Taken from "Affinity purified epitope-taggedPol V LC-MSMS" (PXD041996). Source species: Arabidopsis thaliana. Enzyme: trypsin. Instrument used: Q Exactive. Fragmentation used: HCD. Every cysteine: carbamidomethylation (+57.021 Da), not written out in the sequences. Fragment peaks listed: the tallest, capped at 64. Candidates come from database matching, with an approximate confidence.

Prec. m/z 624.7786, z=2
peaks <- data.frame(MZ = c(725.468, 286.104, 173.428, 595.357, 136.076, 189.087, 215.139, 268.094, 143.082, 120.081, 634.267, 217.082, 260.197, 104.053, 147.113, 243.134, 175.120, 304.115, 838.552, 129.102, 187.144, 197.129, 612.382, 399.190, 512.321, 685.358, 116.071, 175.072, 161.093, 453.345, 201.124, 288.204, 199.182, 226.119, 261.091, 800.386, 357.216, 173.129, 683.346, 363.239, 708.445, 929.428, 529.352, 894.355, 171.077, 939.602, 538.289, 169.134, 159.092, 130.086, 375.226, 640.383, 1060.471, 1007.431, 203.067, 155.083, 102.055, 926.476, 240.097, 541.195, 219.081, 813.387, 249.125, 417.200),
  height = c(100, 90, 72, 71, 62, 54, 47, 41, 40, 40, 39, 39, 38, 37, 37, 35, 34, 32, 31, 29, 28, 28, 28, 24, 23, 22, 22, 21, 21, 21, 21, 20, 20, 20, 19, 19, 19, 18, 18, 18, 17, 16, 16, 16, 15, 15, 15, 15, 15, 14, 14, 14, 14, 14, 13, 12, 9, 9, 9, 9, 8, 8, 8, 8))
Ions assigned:
147.113 → y1 +K
260.197 → y2 +I
375.226 → y3 +D
538.289 → y4 +Y
685.358 → y5 +F
800.386 → y6 +D
929.428 → y7 +E
1060.471 → y8 +M
189.087 → b2 +ST
129.102 → y1-H2O
130.086 → y1-NH3
357.216 → y3-H2O
171.077 → b2-H2O
161.093 → a2
541.195 → internal-DFYD
102.055 → immonium E
104.053 → immonium M
120.081 → immonium F
136.076 → immonium Y
Interpretation: STMEDFYDIK (99%)
Formula: C55H81N11O20S
Mass error: +3.7 ppm
Share of listed intensity explained: 29%
Precursor neutral mass: 1247.543 Da